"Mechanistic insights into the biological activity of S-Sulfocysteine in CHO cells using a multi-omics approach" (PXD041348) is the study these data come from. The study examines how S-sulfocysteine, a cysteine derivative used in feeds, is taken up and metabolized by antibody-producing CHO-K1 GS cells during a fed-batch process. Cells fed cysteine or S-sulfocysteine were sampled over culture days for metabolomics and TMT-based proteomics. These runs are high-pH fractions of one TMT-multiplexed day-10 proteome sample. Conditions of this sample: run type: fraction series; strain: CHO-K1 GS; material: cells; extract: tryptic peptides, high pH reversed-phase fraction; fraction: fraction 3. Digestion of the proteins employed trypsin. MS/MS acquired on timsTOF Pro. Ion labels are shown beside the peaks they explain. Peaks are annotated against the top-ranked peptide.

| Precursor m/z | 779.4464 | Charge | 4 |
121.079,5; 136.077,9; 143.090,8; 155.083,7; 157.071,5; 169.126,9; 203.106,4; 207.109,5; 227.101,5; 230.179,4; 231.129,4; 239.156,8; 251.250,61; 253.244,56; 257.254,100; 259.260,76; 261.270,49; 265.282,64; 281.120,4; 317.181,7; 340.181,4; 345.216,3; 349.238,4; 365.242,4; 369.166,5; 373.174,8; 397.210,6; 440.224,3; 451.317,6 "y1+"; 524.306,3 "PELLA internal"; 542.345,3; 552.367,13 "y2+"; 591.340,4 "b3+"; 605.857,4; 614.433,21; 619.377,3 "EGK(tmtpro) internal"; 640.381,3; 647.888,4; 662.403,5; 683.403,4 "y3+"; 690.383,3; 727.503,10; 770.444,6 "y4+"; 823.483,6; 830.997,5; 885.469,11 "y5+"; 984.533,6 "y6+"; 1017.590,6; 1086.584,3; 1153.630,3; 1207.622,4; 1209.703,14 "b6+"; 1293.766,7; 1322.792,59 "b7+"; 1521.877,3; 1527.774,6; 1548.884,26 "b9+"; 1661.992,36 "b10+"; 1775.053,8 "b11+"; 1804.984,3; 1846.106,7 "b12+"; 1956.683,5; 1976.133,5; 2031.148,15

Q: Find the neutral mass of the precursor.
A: 3113.756 Da, where the mass equals 4 times (m/z − 1.00728).

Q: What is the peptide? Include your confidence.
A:
1) (tmtpro)-GQTEGK(tmtpro)IPELLAEGVVDSMTK(tmtpro)	0.99

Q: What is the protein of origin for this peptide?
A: Leukocyte elastase inhibitor (Serpinb1, G3GWX6), residues 138 to 158.